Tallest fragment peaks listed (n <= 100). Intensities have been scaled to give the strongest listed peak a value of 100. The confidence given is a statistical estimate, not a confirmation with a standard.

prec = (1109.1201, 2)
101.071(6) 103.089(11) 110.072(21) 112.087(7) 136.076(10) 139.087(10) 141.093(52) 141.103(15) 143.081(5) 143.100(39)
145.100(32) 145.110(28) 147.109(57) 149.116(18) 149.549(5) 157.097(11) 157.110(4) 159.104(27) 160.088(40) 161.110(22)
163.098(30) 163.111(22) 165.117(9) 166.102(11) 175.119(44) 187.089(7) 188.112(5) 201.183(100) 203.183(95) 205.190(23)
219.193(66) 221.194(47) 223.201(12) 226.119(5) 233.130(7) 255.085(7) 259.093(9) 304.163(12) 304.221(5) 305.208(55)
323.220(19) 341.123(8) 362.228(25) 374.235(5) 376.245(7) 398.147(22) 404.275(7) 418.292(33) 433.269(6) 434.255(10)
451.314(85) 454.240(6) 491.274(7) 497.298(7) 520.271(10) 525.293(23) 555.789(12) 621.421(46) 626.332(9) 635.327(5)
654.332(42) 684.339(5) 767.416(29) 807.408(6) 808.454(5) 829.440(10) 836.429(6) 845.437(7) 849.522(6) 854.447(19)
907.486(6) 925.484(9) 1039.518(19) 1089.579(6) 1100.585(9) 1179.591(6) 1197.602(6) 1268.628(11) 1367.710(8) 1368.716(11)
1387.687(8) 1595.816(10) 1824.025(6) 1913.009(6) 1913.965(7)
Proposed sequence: (itraq8)-GYQ(deam)LSANASAVLDGIK(itraq8) picked at isotope +1
Assignment confidence: probable
Lower-ranked matches: none in contention
Modified residues: an iTRAQ 8-plex tag on the N-terminus, deamidation on Q3 and an iTRAQ 8-plex tag on K16
Calculated mass: 2215.2310 Da
Matched intensity: 28%
Backbone bonds with an ion: 12 of 15
Neutral mass: 2216.226 Da (M+1 peak)
Ions assigned:
136.08  imm Y
305.21  cleaved tag
362.23  b1
451.31  y1
497.30  a2
525.29  b2
621.42  y3
626.33  a3
654.33  b3
767.42  b4
836.43  b5-18
849.52  y5
854.45  b5
907.49  b6-18
925.48  b6
1039.52  b7
1179.59  b9-18
1197.60  b9
1268.63  b10
1367.71  b11
1368.72  b11 M+1
1595.82  b13

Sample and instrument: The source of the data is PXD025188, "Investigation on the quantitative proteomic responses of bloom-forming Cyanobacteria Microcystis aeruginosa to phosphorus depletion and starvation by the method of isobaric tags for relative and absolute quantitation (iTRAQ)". The origin of the sample is Microcystis aeruginosa. Sample details: strain: FACHB-905; material: cells; medium: BG-11 with varied phosphorus; time: 7 days; mixed conditions: phosphorus 5.4 mg/L (2 replicates), 0.054 mg/L (3 replicates), 0 mg/L (3 replicates); fraction: SCX fraction 10. Proteins were proteolysed with trypsin. MS2 spectra: HCD, acquired on Q Exactive HF.